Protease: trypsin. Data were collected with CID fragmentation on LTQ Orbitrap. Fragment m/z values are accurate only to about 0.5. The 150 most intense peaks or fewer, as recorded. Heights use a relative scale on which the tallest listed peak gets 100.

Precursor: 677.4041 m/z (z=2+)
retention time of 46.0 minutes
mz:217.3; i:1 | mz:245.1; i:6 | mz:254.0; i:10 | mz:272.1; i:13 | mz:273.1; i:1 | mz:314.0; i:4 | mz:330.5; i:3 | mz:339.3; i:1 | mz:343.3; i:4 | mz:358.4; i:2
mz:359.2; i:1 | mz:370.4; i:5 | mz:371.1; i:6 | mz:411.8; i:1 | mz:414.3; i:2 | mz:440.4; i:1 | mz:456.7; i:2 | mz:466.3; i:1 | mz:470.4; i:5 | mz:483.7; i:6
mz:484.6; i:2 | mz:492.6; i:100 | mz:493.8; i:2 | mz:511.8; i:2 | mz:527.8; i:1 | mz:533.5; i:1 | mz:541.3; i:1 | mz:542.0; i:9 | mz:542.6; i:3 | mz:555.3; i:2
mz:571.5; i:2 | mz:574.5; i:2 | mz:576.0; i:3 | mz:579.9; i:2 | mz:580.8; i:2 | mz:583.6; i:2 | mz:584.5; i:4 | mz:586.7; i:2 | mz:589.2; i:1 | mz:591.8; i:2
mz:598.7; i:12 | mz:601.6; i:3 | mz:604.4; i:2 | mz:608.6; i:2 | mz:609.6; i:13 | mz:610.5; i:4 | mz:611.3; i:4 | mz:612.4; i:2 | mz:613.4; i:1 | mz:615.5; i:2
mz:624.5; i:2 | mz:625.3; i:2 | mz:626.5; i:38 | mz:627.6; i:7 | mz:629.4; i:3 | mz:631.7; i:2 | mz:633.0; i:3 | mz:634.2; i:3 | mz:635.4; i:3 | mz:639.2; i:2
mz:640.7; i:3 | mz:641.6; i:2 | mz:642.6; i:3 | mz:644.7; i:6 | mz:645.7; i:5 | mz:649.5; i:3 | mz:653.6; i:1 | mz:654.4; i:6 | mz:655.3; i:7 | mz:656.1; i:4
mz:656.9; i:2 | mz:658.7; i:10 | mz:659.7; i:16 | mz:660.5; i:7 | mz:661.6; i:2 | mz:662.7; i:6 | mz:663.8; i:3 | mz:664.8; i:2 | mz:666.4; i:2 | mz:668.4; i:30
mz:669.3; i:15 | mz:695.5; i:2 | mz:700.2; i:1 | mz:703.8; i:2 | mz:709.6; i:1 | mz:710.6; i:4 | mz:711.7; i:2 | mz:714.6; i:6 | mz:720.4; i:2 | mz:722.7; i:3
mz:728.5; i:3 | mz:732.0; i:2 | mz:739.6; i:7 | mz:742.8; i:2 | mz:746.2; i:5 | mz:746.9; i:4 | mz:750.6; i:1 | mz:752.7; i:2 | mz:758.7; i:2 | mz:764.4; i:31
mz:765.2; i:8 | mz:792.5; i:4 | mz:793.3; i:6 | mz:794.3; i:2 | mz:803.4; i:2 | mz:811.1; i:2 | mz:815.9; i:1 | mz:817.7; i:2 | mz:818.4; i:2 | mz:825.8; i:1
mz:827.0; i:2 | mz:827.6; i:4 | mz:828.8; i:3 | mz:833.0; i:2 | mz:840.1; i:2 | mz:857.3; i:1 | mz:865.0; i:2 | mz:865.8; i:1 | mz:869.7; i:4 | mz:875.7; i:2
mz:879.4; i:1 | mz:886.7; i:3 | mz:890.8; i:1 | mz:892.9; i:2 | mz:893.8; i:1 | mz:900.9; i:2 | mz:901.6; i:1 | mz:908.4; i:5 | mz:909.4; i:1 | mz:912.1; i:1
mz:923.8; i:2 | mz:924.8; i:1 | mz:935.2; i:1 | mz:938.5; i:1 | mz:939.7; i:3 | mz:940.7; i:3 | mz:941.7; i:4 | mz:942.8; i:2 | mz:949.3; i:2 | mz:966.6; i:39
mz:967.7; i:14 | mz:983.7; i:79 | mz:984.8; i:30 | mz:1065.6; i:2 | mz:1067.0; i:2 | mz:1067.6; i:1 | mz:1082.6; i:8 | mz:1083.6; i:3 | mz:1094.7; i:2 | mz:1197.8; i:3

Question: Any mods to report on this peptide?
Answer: None to report.

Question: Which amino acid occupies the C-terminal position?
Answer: Arginine [R].

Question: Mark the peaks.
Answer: b3-H2O or y2-H2O (254.0) | y2 or b3 (272.1) | a4 (343.3) | b4 (371.1) | y8^2 (492.6) | y9^2 or b10^2 (542.0) | y10^2 (598.7) | y5 (626.5) | y5 isotope (627.6) | parent-H2O^2 (668.4) | b7 (728.5) | y8-NH3 (966.6) | y8-NH3 isotope (967.7) | y8 (983.7) | y8 isotope (984.8)

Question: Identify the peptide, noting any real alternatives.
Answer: ASLVPFLPTRPR - 0.99